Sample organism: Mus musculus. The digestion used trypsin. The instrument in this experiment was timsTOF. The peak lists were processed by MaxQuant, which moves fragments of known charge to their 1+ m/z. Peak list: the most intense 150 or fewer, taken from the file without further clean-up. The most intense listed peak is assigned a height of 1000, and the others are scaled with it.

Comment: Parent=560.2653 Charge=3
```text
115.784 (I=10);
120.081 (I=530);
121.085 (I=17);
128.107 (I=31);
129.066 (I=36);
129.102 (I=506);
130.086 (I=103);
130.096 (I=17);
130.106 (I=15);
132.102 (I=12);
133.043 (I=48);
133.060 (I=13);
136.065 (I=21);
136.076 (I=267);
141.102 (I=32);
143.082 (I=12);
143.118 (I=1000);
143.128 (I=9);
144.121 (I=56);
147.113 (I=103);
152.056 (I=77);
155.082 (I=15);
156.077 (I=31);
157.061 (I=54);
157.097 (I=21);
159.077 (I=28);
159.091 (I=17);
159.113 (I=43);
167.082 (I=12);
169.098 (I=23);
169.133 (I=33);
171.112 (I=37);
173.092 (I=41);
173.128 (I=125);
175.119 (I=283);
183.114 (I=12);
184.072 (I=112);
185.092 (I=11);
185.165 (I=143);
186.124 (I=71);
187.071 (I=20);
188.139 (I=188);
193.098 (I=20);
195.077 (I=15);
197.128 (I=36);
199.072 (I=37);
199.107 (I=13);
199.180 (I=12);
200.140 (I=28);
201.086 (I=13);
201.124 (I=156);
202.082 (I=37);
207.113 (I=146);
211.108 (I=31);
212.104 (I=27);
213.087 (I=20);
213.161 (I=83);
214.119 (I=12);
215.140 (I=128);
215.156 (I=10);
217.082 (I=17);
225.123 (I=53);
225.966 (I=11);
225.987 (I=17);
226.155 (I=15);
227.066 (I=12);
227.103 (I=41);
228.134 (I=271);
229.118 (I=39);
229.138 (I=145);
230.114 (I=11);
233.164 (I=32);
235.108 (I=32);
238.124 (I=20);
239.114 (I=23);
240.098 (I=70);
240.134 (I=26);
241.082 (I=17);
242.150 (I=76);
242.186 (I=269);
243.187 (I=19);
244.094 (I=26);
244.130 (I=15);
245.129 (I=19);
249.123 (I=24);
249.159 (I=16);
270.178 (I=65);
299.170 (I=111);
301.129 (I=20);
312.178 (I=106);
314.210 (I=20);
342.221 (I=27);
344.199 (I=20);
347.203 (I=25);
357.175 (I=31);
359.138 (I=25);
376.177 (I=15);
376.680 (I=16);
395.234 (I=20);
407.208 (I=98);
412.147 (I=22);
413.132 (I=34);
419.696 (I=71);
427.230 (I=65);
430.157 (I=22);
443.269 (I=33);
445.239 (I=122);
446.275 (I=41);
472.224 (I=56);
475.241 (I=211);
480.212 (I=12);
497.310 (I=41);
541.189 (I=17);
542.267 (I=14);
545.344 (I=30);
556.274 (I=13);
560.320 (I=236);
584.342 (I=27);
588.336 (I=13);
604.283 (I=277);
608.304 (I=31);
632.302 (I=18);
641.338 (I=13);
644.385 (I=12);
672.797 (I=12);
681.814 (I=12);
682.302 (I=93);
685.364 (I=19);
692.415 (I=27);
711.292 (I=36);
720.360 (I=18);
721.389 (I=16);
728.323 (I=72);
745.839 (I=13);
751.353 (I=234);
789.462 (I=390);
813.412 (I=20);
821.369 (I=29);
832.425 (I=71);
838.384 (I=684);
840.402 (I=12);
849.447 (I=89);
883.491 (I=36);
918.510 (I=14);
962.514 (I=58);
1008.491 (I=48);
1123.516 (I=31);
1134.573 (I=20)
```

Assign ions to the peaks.
175.119 y1; 312.178 y2; 475.241 y3; 238.124 y3++; 604.283 y4; 751.353 y5; 376.177 y5++; 838.384 y6; 419.696 y6++; 1008.491 y8; 1123.516 y9; 171.112 b1; 299.170 b2; 427.230 b3; 556.274 b4; 728.323 b6; 682.302 y11-NH3++; 745.839 y12-H2O++; 711.292 b6-NH3; 143.118 a1; 173.128 IS-CO internal; 183.114 IS-H2O internal; 201.124 IS internal; 207.113 SF-CO internal; 235.108 SF internal; 301.129 YH internal; 430.157 QEDG internal; 120.081 imm F; 136.076 imm Y; 121.085 imm F M+1; 144.121 a1 M+1

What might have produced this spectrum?
[+57.0215]-LQQEDGISFEYHR - 85%

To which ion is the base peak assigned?
Ion: a1. m/z: 143.118. Corresponds to the first residue (L), charge 1+, minus CO.

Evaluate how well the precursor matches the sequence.
The calculated value is m/z 560.2655, and the resulting error is -0.4 ppm.